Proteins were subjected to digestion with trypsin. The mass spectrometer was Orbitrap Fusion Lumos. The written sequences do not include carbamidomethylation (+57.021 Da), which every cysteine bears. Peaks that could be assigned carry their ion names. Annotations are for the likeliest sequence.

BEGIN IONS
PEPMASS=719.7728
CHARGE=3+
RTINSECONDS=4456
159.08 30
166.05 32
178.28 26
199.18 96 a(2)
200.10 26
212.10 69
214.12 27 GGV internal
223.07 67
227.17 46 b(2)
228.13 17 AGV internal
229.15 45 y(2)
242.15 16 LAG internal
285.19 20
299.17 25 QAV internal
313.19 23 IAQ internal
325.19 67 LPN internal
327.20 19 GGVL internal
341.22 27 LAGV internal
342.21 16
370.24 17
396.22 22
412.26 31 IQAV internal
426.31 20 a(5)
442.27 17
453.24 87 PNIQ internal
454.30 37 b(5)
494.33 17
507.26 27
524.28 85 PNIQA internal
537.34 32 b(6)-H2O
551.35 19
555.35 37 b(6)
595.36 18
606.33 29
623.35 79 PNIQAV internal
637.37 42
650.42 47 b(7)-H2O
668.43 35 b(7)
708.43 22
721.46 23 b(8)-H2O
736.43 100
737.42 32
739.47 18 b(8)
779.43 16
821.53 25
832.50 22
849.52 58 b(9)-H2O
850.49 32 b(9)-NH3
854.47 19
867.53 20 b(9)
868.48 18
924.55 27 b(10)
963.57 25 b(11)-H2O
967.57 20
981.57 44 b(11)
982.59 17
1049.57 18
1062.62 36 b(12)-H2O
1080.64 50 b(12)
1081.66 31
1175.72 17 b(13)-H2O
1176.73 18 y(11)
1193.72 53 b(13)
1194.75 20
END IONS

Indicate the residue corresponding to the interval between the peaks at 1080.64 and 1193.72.
The separation is 113.08, consistent with leucine or isoleucine (L/I) at residue mass 113.08.

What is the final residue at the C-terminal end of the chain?
P, proline.

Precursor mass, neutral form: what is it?
2156.297 Da, from (m/z − 1.00728) × 3.

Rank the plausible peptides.
LLAGVTIAQGGVLPNIQAVLLP
How sure: confident, 99%
Next best: none found

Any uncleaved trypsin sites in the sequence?
None present.

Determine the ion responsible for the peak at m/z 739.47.
The m/z 739.47 peak is b(8), meaning the first 8 residues (LLAGVTIA), charge 1+.

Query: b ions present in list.
b2, b5, b6, b7, b8, b9, b10, b11, b12 and b13.

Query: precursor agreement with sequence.
theoretical_mz=719.7717; error=+1.5 ppm.